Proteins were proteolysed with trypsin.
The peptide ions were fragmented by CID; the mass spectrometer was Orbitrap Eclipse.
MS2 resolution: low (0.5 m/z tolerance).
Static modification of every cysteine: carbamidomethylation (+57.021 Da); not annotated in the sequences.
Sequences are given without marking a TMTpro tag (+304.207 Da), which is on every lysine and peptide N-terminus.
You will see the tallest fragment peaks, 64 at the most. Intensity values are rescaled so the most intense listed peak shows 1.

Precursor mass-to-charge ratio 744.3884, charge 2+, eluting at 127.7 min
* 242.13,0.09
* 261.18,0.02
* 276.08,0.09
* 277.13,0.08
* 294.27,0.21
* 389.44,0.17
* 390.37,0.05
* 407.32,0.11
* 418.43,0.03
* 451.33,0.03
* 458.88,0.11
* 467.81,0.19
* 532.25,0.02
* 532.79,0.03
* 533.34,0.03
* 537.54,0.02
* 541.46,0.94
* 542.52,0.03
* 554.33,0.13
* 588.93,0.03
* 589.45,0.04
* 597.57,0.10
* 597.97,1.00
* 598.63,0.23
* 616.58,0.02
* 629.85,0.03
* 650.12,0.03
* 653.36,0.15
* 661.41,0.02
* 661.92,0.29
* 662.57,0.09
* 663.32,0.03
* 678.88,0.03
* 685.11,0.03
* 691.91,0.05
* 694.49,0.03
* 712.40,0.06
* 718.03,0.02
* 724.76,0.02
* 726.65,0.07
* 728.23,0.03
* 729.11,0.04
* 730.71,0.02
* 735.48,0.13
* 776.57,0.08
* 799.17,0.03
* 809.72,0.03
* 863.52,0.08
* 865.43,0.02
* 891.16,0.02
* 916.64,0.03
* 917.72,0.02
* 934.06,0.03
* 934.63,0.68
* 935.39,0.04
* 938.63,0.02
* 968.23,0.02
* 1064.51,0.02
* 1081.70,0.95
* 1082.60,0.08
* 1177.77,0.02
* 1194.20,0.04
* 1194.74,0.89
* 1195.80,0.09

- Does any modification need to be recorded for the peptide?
  No modification to report.

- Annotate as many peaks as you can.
  y2 +QF 294.27; y3 +L 407.32; y4 +F 554.33; y6 +SA 712.40; b1 +L 418.43; b2 +D 533.34; b3 +E 662.57; b4 +N 776.57; b5 +S 863.52; b6 +A 934.63; b7 +F 1081.70; b8 +L 1194.74; y6-H2O 694.49; b6-H2O 916.64; b8-NH3 1177.77; prec-H2O++ 735.48; b6-H2O M+1 917.72; b7 M+1 1082.60; b8 M+1 1195.80

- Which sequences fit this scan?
  LDENSAFLQF - 99%

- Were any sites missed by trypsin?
  No missed sites.

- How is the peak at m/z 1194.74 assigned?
  m/z 1194.74: b8, the first 8 residues (LDENSAFL), charge 1+.

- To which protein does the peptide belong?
  Spectrin alpha chain, non-erythrocytic 1 (Sptan1, P16546), residues 1972 to 1981.